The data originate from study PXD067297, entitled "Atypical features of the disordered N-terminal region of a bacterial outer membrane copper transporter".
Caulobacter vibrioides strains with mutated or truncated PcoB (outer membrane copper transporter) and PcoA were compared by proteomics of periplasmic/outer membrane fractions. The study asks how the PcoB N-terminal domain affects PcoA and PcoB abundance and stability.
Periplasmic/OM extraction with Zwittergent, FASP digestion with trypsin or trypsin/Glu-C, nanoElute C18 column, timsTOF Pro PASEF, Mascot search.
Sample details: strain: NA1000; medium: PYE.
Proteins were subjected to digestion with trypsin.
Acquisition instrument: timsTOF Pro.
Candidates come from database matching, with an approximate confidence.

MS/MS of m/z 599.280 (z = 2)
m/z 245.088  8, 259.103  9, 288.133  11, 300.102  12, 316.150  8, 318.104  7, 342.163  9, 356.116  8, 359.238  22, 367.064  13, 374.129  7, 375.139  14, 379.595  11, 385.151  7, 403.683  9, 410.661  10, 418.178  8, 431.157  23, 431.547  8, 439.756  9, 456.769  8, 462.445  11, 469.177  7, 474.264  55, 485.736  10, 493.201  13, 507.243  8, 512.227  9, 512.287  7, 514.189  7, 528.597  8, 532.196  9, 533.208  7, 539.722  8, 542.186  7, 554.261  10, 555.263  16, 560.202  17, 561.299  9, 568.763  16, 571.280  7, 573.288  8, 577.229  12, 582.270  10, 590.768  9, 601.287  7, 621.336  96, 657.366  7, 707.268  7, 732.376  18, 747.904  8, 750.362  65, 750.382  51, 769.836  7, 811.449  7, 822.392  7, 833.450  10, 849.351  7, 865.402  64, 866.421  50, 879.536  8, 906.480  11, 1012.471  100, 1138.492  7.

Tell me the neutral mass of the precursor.
(m/z − 1.00728) × 2 = 1196.545 Da.

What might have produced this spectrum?
ANFDEFDALR
Match confidence: 0.99
Other possibilities: none in contention

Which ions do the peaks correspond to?
| m/z | ion |
|---|---|
| 359.238 | y3 |
| 431.157 | b4-NH3 |
| 474.264 | y4 |
| 560.202 | b5-NH3 |
| 577.229 | b5 |
| 590.768 | parent-NH3++ |
| 621.336 | y5 |
| 707.268 | b6-NH3 |
| 732.376 | y6-H2O |
| 750.382 | y6 |
| 865.402 | y7 |
| 1012.471 | y8 |

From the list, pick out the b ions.
b5.